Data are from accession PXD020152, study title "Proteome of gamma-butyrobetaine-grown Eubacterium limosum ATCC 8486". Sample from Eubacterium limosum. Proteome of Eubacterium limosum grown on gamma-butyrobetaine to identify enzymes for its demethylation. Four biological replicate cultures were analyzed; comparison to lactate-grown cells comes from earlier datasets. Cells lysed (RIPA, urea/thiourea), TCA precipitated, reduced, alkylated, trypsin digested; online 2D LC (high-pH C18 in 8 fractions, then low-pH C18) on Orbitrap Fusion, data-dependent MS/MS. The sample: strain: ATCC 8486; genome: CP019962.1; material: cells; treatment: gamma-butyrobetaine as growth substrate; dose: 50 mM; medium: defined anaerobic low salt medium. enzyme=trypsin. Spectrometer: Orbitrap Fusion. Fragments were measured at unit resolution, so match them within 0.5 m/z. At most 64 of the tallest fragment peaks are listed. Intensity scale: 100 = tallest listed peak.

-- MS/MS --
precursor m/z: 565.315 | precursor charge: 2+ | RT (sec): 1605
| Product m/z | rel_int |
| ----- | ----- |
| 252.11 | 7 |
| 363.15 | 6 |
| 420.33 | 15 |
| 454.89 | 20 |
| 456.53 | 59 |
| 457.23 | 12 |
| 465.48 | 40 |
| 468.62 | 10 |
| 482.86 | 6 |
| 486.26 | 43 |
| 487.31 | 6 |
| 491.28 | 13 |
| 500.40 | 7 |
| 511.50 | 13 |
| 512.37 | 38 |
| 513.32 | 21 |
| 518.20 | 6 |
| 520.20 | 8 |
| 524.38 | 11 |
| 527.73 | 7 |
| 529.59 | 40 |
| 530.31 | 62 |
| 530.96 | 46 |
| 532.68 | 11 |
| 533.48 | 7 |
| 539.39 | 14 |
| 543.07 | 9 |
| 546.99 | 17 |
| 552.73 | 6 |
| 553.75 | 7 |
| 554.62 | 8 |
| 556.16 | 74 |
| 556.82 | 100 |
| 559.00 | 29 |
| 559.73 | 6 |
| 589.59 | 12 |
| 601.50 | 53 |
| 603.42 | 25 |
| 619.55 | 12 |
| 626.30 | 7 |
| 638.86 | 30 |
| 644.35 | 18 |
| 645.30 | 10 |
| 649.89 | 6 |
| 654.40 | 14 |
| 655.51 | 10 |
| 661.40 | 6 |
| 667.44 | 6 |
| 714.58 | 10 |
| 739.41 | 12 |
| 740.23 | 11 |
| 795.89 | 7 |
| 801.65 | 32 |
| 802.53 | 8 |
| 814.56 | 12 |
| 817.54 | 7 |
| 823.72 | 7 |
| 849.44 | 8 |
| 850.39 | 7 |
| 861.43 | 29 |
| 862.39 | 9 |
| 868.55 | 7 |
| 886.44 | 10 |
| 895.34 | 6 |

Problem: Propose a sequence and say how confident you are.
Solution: ISQSLDPLTR [99%]

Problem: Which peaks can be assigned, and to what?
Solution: {"y4": 486.26, "y5": 601.50, "y6": 714.58, "y7": 801.65, "y8++": 465.48, "b5": 529.59, "b6": 644.35, "b5-H2O": 511.50, "parent-H2O++": 556.16, "y4 13C": 487.31, "b6 13C": 645.30, "y7 13C": 802.53}